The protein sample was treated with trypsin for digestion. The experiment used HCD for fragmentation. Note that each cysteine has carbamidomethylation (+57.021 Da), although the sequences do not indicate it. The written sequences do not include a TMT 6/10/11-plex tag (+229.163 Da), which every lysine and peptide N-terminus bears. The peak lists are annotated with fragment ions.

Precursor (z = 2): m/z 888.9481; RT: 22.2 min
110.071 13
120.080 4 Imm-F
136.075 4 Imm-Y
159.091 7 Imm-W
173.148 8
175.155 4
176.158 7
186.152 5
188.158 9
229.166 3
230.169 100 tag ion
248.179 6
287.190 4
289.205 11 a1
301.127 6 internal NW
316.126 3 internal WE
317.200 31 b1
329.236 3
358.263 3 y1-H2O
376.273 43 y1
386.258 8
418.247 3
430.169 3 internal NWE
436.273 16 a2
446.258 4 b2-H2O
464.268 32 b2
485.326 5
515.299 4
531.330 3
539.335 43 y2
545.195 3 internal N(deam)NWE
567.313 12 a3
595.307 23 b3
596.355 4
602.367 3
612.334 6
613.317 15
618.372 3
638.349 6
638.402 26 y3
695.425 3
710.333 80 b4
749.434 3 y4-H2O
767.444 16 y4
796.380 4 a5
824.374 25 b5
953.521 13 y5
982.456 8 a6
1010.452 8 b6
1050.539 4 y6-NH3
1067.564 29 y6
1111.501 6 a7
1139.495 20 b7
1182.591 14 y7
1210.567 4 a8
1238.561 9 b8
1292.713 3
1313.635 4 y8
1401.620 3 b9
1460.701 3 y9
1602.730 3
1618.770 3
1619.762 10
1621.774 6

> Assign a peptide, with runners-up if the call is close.
- SFMN(deam)NWEVYK, secure

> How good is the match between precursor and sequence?
Theory gives m/z 888.9552; the error is then -8.0 ppm.

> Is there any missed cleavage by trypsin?
None present.

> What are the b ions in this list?
b1, b2, b3, b4, b5, b6, b7, b8 and b9.